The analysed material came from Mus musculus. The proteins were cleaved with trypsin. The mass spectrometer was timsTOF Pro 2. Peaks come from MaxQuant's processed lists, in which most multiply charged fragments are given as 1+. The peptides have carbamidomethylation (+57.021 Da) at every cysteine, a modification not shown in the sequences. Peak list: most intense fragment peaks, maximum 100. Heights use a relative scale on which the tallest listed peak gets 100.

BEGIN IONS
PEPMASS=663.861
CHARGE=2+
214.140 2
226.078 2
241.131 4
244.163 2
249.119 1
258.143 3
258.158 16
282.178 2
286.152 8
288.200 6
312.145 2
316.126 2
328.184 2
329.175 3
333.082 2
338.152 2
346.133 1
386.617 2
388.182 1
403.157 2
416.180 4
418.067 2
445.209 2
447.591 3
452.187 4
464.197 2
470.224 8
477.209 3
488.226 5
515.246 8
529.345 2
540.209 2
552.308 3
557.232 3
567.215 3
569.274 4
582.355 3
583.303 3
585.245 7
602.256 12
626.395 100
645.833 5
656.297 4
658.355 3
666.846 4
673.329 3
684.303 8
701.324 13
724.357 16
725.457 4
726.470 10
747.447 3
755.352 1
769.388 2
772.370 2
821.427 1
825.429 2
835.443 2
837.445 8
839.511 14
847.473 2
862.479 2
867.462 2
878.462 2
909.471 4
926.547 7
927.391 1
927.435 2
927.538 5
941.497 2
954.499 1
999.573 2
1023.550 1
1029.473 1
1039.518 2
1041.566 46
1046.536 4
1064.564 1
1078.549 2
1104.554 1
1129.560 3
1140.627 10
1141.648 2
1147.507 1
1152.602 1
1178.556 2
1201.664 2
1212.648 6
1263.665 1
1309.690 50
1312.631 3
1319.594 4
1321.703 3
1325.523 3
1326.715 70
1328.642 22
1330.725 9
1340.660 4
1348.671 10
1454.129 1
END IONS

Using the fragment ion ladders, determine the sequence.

The precursor is at m/z 663.861, its charge is 2+, and its neutral mass is 1325.707 Da.

y ions read from the C-terminal end; the starting point is water plus a proton (19.018):
y2 288.200: +269.182 = possibly L/I + R (order not shown)
y4 529.345: +241.145 = possibly L/I + Q (order not shown)
y5 626.395: +97.050 = P
y6 725.457: +99.062 = V
y7 839.511: +114.054 = N
y8 926.547: +87.036 = S
y9 1041.566: +115.019 = D
y10 1140.627: +99.061 = V
Taking the last y ion from MH+ leaves 186.09 = W

b-ion ladder, read starting at the N-terminus, from a single proton (1.007):
b2 286.152: +285.145 = possibly E + R, or V + W (order not shown)
b? 602.256: +316.104 = a gap of unknown composition
b? 701.324: +99.068 = V
b? 1039.518: +338.194 = a gap of unknown composition
b? 1152.602: +113.084 = L/I
Gap between the last b ion and the whole peptide (MH+, less water): 156.10 = R

So far the sequence reads WVDSNVP(241.145 Da)LR, with masses in place of the unread parts. Mass does not tell L from I, so L stands for either.

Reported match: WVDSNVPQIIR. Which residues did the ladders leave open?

- QI: calculated 241.143, observed 241.145
Total: 1325.709 Da calculated, 1325.707 Da from the precursor.

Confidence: 99%
Interpreted peaks:
m/z 288.200: y2
m/z 529.345: y4
m/z 626.395: y5
m/z 725.457: y6
m/z 839.511: y7
m/z 926.547: y8
m/z 1041.566: y9
m/z 1140.627: y10
m/z 286.152: b2
m/z 602.256: b5
m/z 701.324: b6
m/z 1039.518: b9
m/z 1152.602: b10
m/z 1023.550: y9-18
m/z 684.303: b6-17
m/z 258.158: a2
m/z 673.329: a6
m/z 1326.715: prec